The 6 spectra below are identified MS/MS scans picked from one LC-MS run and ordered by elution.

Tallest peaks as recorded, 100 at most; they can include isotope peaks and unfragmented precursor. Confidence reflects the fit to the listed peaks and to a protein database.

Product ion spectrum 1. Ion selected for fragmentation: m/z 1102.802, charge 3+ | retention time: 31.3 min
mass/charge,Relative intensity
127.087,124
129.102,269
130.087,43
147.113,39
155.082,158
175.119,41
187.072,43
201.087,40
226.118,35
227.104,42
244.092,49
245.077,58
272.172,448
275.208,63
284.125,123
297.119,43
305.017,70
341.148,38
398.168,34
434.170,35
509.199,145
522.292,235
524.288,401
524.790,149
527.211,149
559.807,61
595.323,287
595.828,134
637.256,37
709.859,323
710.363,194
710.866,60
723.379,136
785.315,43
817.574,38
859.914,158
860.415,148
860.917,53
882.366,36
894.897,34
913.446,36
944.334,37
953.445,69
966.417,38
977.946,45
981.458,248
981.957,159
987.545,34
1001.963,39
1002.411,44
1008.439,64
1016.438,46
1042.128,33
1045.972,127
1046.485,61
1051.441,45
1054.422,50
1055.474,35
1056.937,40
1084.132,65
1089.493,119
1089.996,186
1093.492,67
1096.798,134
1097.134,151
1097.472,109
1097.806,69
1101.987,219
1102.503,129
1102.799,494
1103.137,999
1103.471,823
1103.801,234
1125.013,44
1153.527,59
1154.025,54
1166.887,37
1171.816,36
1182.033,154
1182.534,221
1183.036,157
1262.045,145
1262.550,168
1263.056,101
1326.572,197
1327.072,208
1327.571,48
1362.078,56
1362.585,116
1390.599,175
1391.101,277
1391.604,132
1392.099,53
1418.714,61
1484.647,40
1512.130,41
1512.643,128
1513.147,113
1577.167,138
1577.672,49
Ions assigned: 175.119 (y1); 272.172 (y2); 723.379 (y7); 524.288 (y10²⁺); 559.807 (y11²⁺); 595.323 (y12²⁺); 1418.714 (y15); 709.859 (y15²⁺); 859.914 (y18²⁺); 981.458 (y21²⁺); 1045.972 (y22²⁺); 1089.493 (y23²⁺); 1125.013 (y24²⁺); 1153.527 (y25²⁺); 1182.033 (y26²⁺); 1262.045 (y27²⁺); 1326.572 (y28²⁺); 1362.078 (y29²⁺); 1390.599 (y30²⁺); 1512.130 (y33²⁺); 1051.441 (y34³⁺); 155.082 (b2); 284.125 (b3); 341.148 (b4); 398.168 (b5); 527.211 (b6); 944.334 (b10); 509.199 (b6-H2O); 637.256 (b8-H2O); 127.087 (a2); 1096.798 (precursor-H2O³⁺); 1102.799 (precursor³⁺); 187.072 (internal-EG); 201.087 (internal-AE); 226.118 (internal-PAG); 227.104 (internal-PE); 244.092 (internal-QN(deam)); 524.790 (y10²⁺+i); 595.828 (y12²⁺+i); 710.363 (y15²⁺+i); 710.866 (y15²⁺+2i); 860.415 (y18²⁺+i); 860.917 (y18²⁺+2i); 981.957 (y21²⁺+i); 1089.996 (y23²⁺+i); 1097.134 (precursor-H2O³⁺+i); 1097.472 (precursor-H2O³⁺+2i); 1097.806 (precursor-H2O³⁺+3i); 1103.137 (precursor³⁺+i); 1103.471 (precursor³⁺+2i); 1103.801 (precursor³⁺+3i); 1154.025 (y25²⁺+i); 1182.534 (y26²⁺+i); 1183.036 (y26²⁺+2i); 1262.550 (y27²⁺+i); 1263.056 (y27²⁺+2i); 1327.072 (y28²⁺+i); 1327.571 (y28²⁺+2i); 1362.585 (y29²⁺+i); 1391.101 (y30²⁺+i); 1391.604 (y30²⁺+2i); 1392.099 (y30²⁺+3i); 1512.643 (y33²⁺+i); 1513.147 (y33²⁺+2i)
Top hit: GPEGGEGAEC(cam)GGASEGGEGQN(deam)GGDAAPARPPAGEPR [0.98]
Mods: carbamidomethylation on C10 and deamidation on N21

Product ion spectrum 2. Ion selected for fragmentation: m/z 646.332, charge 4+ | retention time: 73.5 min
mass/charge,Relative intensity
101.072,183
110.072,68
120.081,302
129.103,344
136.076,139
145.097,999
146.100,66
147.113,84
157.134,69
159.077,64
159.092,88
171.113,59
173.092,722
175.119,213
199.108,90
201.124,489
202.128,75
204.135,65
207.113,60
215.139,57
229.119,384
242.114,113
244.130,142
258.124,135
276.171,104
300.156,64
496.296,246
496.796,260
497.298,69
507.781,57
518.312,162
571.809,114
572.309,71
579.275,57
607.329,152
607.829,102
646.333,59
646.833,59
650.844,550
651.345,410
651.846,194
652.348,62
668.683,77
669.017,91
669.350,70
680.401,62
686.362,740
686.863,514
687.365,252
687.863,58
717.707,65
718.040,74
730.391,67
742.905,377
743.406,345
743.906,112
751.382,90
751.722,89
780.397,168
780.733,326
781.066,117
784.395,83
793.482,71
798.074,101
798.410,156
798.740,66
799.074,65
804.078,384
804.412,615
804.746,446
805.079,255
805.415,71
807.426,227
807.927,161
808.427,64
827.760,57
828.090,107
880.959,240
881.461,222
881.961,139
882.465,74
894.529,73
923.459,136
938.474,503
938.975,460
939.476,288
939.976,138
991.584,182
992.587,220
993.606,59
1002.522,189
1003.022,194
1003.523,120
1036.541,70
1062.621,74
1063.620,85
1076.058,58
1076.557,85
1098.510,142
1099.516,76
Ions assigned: 175.119 (y1); 518.312 (y4); 730.391 (y6); 507.781 (y8²⁺); 571.809 (y9²⁺); 607.329 (y10²⁺); 650.844 (y11²⁺); 686.362 (y12²⁺); 742.905 (y13²⁺); 807.426 (y14²⁺); 880.959 (y15²⁺); 938.474 (y16²⁺); 1002.522 (y17²⁺); 668.683 (y17³⁺); 1076.058 (y18²⁺); 717.707 (y18³⁺); 751.382 (y19³⁺); 780.397 (y20³⁺); 804.078 (y21³⁺); 827.760 (y22³⁺); 173.092 (b2); 244.130 (b3); 579.275 (b6); 1098.510 (b10); 145.097 (a2); 646.333 (precursor⁴⁺); 159.077 (internal-AS); 276.171 (internal-FK); 101.072 (imm Q); 120.081 (imm F); 146.100 (a2+i); 572.309 (y9²⁺+i); 607.829 (y10²⁺+i); 651.345 (y11²⁺+i); 651.846 (y11²⁺+2i); 652.348 (y11²⁺+3i); 669.017 (y17³⁺+i); 669.350 (y17³⁺+2i); 686.863 (y12²⁺+i); 687.365 (y12²⁺+2i); 687.863 (y12²⁺+3i); 718.040 (y18³⁺+i); 743.406 (y13²⁺+i); 743.906 (y13²⁺+2i); 751.722 (y19³⁺+i); 780.733 (y20³⁺+i); 781.066 (y20³⁺+2i); 804.412 (y21³⁺+i); 804.746 (y21³⁺+2i); 805.079 (y21³⁺+3i); 807.927 (y14²⁺+i); 808.427 (y14²⁺+2i); 828.090 (y22³⁺+i); 881.461 (y15²⁺+i); 881.961 (y15²⁺+2i); 882.465 (y15²⁺+3i); 938.975 (y16²⁺+i); 939.476 (y16²⁺+2i); 939.976 (y16²⁺+3i); 1003.022 (y17²⁺+i); 1003.523 (y17²⁺+2i); 1076.557 (y18²⁺+i); 1099.516 (b10+i)
Top hit: TAASTFKDFELASAQQRPDMVLR [0.99]
Mods: none

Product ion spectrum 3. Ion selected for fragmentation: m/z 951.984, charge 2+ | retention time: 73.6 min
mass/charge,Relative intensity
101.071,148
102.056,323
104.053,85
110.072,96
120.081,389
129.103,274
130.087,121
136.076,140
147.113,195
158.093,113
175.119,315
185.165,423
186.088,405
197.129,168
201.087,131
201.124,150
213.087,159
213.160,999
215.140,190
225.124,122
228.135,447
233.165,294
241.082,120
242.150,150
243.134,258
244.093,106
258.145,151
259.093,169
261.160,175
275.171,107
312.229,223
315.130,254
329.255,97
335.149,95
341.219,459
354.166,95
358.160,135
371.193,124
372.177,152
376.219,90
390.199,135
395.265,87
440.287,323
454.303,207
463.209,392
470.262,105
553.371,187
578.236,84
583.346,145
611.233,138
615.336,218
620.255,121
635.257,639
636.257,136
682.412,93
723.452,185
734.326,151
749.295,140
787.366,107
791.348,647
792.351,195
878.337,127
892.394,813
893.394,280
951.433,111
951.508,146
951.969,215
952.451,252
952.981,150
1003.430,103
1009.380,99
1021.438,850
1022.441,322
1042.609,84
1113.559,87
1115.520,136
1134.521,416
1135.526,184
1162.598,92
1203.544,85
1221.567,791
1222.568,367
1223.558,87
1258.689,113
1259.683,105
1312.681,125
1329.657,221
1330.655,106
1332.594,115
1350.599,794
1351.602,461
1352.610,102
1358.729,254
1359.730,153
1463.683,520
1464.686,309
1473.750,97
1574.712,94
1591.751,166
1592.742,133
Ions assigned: 175.119 (y1); 335.149 (y2); 463.209 (y3); 578.236 (y4); 635.257 (y5); 734.326 (y6); 791.348 (y7); 892.394 (y8); 1021.438 (y9); 1134.521 (y10); 1350.599 (y12); 1463.683 (y13); 1591.751 (y14); 213.160 (b2); 312.229 (b3); 440.287 (b4); 553.371 (b5); 682.412 (b6); 158.093 (y1-NH3); 1003.430 (y9-H2O); 1203.544 (y11-H2O); 1332.594 (y12-H2O); 1574.712 (y14-NH3); 787.366 (y14-H2O²⁺); 185.165 (a2); 201.124 (internal-SL); 215.140 (internal-LE-CO); 225.124 (internal-LE-H2O); 228.135 (internal-VQ); 242.150 (internal-QL); 243.134 (internal-LE); 244.093 (internal-DQ); 258.145 (internal-TGV); 341.219 (internal-LVQ); 371.193 (internal-QLE); 454.303 (internal-LVQL); 470.262 (internal-VQLE); 101.071 (imm Q); 102.056 (imm E); 636.257 (y5+i); 792.351 (y7+i); 893.394 (y8+i); 1022.441 (y9+i); 1135.526 (y10+i); 1351.602 (y12+i); 1352.610 (y12+2i); 1464.686 (y13+i); 1592.742 (y14+i)
Top hit: VLVQLESLETGVGDQC(cam)R [0.99]
Mods: carbamidomethylation on C16

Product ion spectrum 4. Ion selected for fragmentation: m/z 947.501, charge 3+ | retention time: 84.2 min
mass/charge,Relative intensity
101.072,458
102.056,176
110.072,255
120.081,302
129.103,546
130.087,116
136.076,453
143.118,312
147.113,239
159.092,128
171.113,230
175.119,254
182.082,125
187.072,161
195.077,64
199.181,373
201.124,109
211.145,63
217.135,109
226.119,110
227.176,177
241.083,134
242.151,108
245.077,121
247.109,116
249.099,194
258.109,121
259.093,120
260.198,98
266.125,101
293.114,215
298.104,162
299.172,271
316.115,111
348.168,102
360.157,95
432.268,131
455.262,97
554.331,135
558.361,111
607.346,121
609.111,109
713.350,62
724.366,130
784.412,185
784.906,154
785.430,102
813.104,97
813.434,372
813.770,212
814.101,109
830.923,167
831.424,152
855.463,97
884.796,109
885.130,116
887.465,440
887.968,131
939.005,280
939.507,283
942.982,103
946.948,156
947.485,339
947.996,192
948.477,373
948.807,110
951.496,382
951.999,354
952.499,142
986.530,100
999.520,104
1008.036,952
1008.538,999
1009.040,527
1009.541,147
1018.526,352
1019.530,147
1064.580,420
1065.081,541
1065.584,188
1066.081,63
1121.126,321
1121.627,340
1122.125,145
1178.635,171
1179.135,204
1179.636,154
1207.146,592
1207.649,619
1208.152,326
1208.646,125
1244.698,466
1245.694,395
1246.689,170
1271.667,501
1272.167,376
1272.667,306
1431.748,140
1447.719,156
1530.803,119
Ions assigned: 175.119 (y1); 432.268 (y3); 830.923 (y15²⁺); 887.465 (y16²⁺); 951.496 (y17²⁺); 1008.036 (y18²⁺); 1064.580 (y19²⁺); 1121.126 (y20²⁺); 1178.635 (y21²⁺); 1207.146 (y22²⁺); 1271.667 (y23²⁺); 171.113 (b2); 299.172 (b3); 713.350 (b7); 942.982 (y17-NH3²⁺); 999.520 (y18-NH3²⁺); 143.118 (a2); 101.072 (imm Q); 102.056 (imm E); 831.424 (y15²⁺+i); 887.968 (y16²⁺+i); 951.999 (y17²⁺+i); 952.499 (y17²⁺+2i); 1008.538 (y18²⁺+i); 1009.040 (y18²⁺+2i); 1009.541 (y18²⁺+3i); 1065.081 (y19²⁺+i); 1065.584 (y19²⁺+2i); 1066.081 (y19²⁺+3i); 1121.627 (y20²⁺+i); 1122.125 (y20²⁺+2i); 1179.135 (y21²⁺+i); 1179.636 (y21²⁺+2i); 1207.649 (y22²⁺+i); 1208.152 (y22²⁺+2i); 1208.646 (y22²⁺+3i); 1272.167 (y23²⁺+i); 1272.667 (y23²⁺+2i)
Top hit: GLQEGDLILQINGVSSQNLSLNDTRR [0.85] or none of these [0.15]
Mods: none

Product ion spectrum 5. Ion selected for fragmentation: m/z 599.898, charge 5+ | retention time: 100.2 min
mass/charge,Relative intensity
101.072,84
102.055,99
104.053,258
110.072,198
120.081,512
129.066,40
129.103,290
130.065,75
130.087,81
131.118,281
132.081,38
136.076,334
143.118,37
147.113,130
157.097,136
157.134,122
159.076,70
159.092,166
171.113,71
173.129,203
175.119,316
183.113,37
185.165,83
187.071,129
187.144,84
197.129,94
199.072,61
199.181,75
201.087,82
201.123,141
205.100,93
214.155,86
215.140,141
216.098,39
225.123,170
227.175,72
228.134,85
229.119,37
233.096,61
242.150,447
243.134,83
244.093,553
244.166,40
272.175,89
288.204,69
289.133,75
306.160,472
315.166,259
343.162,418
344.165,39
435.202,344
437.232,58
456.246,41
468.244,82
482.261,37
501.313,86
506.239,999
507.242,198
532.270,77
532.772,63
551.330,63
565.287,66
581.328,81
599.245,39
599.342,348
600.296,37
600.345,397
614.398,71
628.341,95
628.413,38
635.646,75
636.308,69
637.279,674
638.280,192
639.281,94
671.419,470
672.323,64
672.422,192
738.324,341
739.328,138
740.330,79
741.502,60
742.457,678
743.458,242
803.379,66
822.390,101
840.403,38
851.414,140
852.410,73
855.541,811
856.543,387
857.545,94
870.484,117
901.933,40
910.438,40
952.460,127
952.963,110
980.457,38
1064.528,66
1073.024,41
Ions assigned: 175.119 (y1); 306.160 (y2); 435.202 (y3); 506.239 (y4); 637.279 (y5); 738.324 (y6); 851.414 (y7); 980.457 (y8); 910.438 (y15²⁺); 242.150 (b2); 532.270 (b8²⁺); 1073.024 (b17²⁺); 289.133 (y2-NH3); 225.123 (b2-NH3); 1064.528 (b17-NH3²⁺); 214.155 (a2); 437.232 (internal-WLH); 565.287 (internal-QWLH); 101.072 (imm Q); 102.055 (imm E); 104.053 (imm M); 110.072 (imm H); 159.092 (imm W); 507.242 (y4+i); 532.772 (b8²⁺+i); 638.280 (y5+i); 639.281 (y5+2i); 739.328 (y6+i); 740.330 (y6+2i); 852.410 (y7+i)
Top hit: LQWLHQQELSEMKHNLELTMAEMR [0.99]
Mods: none

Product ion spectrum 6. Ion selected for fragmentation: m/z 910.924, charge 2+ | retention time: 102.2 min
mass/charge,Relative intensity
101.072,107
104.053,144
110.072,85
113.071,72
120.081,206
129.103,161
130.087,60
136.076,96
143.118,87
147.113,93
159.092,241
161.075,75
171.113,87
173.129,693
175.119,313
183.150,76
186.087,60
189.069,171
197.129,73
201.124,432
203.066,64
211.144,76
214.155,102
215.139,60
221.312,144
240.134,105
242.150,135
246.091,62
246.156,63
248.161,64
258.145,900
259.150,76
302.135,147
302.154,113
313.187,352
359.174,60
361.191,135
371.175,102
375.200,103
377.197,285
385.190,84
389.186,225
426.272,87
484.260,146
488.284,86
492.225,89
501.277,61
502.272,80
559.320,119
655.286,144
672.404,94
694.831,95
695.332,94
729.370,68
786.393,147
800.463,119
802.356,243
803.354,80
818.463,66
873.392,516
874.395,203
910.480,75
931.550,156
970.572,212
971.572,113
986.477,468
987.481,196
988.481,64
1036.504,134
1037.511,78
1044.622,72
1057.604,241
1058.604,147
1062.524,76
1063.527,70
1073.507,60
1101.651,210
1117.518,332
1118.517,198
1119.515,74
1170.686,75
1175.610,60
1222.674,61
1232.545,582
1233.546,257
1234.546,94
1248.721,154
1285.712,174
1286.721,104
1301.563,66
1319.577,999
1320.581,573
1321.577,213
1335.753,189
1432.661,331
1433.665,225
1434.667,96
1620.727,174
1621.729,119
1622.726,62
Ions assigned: 175.119 (y1); 246.156 (y2); 377.197 (y3); 492.225 (y4); 655.286 (y5); 802.356 (y6); 873.392 (y7); 986.477 (y8); 1117.518 (y9); 1232.545 (y10); 1319.577 (y11); 1432.661 (y12); 1620.727 (y14); 201.124 (b2); 258.145 (b3); 389.186 (b4); 502.272 (b5); 1301.563 (y11-H2O); 240.134 (b3-H2O); 371.175 (b4-H2O); 484.260 (b5-H2O); 173.129 (a2); 361.191 (a4); 161.075 (internal-GM-CO); 189.069 (internal-GM); 203.066 (internal-SN(deam)); 302.154 (internal-GML); 104.053 (imm M); 120.081 (imm F); 136.076 (imm Y); 259.150 (b3+i); 803.354 (y6+i); 874.395 (y7+i); 987.481 (y8+i); 988.481 (y8+2i); 1118.517 (y9+i); 1119.515 (y9+2i); 1233.546 (y10+i); 1234.546 (y10+2i); 1320.581 (y11+i); 1321.577 (y11+2i); 1433.665 (y12+i); 1434.667 (y12+2i); 1621.729 (y14+i); 1622.726 (y14+2i)
Top hit: TVGMLSN(deam)MIAFYDMAR [0.99]
Mods: deamidation on N7

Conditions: The sample derives from Homo sapiens. Recorded for this sample: material: bladder tissue; method: LC-MS/MS, Q Exactive HF. The proteins underwent trypsin digestion. The fragmentation method was HCD.